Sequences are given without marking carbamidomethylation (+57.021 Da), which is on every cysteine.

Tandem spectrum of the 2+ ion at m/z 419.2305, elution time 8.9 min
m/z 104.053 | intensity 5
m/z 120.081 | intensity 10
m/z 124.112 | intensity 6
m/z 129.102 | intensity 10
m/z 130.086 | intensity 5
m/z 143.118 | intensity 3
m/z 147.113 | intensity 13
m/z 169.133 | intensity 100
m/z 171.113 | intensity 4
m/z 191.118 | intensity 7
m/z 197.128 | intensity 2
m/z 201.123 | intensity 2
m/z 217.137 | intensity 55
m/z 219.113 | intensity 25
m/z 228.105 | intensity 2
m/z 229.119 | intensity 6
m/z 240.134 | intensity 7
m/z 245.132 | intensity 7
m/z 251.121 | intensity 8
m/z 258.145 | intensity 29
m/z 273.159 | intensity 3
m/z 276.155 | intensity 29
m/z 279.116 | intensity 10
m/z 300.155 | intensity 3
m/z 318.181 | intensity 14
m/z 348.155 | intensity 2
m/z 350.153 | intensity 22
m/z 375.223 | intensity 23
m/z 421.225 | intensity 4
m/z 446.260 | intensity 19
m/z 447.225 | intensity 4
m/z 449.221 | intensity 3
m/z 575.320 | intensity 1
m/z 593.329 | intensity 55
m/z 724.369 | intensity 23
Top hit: LMFAVEK
Certainty: firm, 99%
PTMs: none | Formula: C39H64N8O10S | Calculated mass: 836.4466 Da | Precursor error: -0.2 ppm | Matched intensity: 76% | Cleavages seen: 6 of 6 | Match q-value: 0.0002 | Stretches of unproven order: none
Fragment ions:
ion	m/z
y1	147.113
y2	276.155
y3	375.223
y4	446.260
y5	593.329
y6	724.369
b2	245.132
y1-H2O	129.102
y1-NH3	130.086
y2-H2O	258.145
y5-H2O	575.320
a2	217.137
int AV-CO	143.118
int AV	171.113
int FA-CO	191.118
int VE-CO	201.123
int FA	219.113
int VE	229.119
int MF-CO	251.121
int MF	279.116
int AVE	300.155
int FAV	318.181
int MFA	350.153
int FAVE	447.225
int MFAV	449.221
imm. M	104.053
imm. F	120.081

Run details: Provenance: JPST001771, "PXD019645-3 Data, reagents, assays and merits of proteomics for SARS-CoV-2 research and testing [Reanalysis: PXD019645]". Sample conditions: material: cells. Proteolytic enzyme: trypsin. Tandem mass spectra were obtained on Orbitrap Fusion Lumos.